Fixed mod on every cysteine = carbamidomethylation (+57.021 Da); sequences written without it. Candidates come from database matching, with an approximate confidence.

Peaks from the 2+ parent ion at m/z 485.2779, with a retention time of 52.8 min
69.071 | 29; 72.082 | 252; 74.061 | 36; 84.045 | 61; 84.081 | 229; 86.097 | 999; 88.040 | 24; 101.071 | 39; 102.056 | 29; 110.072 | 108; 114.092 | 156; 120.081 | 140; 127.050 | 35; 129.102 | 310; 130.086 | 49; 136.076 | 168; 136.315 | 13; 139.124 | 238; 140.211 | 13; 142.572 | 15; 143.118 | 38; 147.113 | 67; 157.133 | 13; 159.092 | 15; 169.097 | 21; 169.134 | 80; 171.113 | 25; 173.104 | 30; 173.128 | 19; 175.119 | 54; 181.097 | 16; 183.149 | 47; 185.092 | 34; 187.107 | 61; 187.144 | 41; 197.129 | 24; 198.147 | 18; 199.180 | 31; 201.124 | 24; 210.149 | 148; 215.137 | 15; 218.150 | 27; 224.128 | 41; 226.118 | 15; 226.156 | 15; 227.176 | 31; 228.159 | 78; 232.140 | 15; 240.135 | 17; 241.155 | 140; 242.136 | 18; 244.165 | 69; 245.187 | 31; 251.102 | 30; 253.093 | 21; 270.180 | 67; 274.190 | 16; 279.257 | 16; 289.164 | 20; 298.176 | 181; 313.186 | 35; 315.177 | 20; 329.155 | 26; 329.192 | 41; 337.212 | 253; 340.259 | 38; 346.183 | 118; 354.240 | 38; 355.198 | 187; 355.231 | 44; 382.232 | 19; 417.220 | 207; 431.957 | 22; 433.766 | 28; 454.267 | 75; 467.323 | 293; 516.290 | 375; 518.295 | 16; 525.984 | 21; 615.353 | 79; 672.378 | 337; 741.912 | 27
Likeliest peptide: (fo)-GVIGVVAGGGR, probability 90%
Molecular formula: C41H72N14O13
Theoretical neutral mass: 968.5403 Da
Precursor error: +0.9 ppm
Observed mass: 968.541 Da
Residues the ladder does not order: G1-V2
Fragment annotation:
72.082: imm V
86.097: imm L/I
143.118: int(IG-CO)
171.113: int(IG)
175.119: y1
185.092: b2
232.140: y2
270.180: a3
289.164: y3
298.176: b3
329.155: y4-NH3
346.183: y4
355.198: b4
417.220: y5
454.267: b5
516.290: y6
615.353: y7
672.378: y8

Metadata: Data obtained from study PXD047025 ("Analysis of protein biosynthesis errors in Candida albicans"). The analysed material came from Candida albicans. Conditions of this sample: strain: T0; genotype: wild type; material: cells; medium: YPD; time: exponential phase (OD 1.0-1.5). The peptides come from proteins digested with trypsin. MS/MS acquired on Q Exactive.